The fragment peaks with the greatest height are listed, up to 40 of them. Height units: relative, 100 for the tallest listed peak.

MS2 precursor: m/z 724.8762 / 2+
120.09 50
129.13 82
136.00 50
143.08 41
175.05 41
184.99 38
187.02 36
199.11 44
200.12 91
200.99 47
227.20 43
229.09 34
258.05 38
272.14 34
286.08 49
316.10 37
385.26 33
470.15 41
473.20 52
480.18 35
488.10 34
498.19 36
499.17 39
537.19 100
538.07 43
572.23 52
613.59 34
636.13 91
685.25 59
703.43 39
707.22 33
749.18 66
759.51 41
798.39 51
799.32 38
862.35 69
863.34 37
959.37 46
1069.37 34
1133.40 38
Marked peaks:
y4+ 480.18
y5+ +G 537.19
y6+ +V 636.13
y7+ +L 749.18
y8+ +L 862.35
y11+ +GDV 1133.40
b3+ +SDI 316.10
b5+ +GD 488.10
b2-H2O+ 184.99
b5-H2O+ 470.15
y1+ or a2+ 175.05
y5+ M+1 538.07
y8+ M+1 863.34
Sequences that fit: {"SDIGDVLLVGGM(ox)TR": "high"}
PTMs: oxidation on M12
Intensity explained: 35%
Bond coverage: 7 of 13
Source protein: Stress-70 protein, mitochondrial (A0A913WPM3)
Observed mass: 1447.738 Da

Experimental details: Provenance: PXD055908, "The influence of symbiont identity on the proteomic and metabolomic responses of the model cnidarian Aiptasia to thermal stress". Biological source: Exaiptasia diaphana. Sample details: material: host tissue fraction (symbionts removed). The protease used was trypsin. Spectra were recorded on Orbitrap Fusion Lumos using HCD fragmentation. Fragments were measured at unit resolution, so match them within 0.5 m/z.